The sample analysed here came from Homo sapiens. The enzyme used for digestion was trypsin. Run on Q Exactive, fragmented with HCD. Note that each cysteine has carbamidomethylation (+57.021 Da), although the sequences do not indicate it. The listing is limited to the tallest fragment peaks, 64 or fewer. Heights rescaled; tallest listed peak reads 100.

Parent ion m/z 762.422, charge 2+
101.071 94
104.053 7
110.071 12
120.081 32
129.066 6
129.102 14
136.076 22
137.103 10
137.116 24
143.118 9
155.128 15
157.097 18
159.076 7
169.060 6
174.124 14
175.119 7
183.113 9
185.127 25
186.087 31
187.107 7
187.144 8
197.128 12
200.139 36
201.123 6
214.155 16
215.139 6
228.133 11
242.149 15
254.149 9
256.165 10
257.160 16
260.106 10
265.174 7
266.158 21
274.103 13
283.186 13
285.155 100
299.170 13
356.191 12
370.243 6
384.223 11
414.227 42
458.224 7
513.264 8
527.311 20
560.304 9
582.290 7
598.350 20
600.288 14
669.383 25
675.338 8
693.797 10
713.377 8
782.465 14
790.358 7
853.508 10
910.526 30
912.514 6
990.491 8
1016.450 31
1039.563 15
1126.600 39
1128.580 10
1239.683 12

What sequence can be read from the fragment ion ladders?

Charge 2+ and m/z 762.422 put the neutral mass of the precursor at 1522.829 Da.

The y ladder begins at 19.018 (water plus a proton) and is read from the C-terminus:
y1 155.128: +136.110 = K(+8.01)
y2 283.186: +128.058 = Q
y3 414.227: +131.041 = M
y4 527.311: +113.084 = L/I
y5 598.350: +71.039 = A
y6 669.383: +71.033 = A
y7 782.465: +113.082 = L/I
y8 853.508: +71.043 = A
y9 910.526: +57.018 = G
y10 1039.563: +129.037 = E
y11 1126.600: +87.037 = S
y12 1239.683: +113.083 = L/I
From the final y ion to the full peptide (MH+): 284.15 = possibly Q + R (order not shown)

b series | from N-terminus | start H+ (1.007):
b? 157.097: +156.090 = possibly R, or G + V (order not shown)
b? 285.155: +128.058 = Q

These steps get as far as <gap 156.090>QLSEGALAALMQK(+8), leaving the gaps open. Any L could be I.

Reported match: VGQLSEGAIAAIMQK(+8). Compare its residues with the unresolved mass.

Gap 156.090 -> VG (156.090)
Whole peptide: calculated 1522.827 Da, measured 1522.829.

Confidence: 99%
Peak assignments: 285.155 (b3), 101.071 (Q immonium), 414.227 (y3), 1126.600 (y11), 910.526 (y9), 669.383 (y6), 137.116 (y1-H2O), 266.158 (y2-NH3), 598.350 (y5), 527.311 (y4), 157.097 (b2), 257.160 (a3), 155.128 (y1), 1039.563 (y10), 242.149 (int. GAI), 129.102 (a2), 782.465 (y7), 299.170 (int. GQL), 274.103 (int. SEG), 283.186 (y2), 1239.683 (y12), 256.165 (int. AIA), 853.508 (y8), 458.224 (int. QLSE), 104.053 (M immonium), 265.174 (y2-H2O)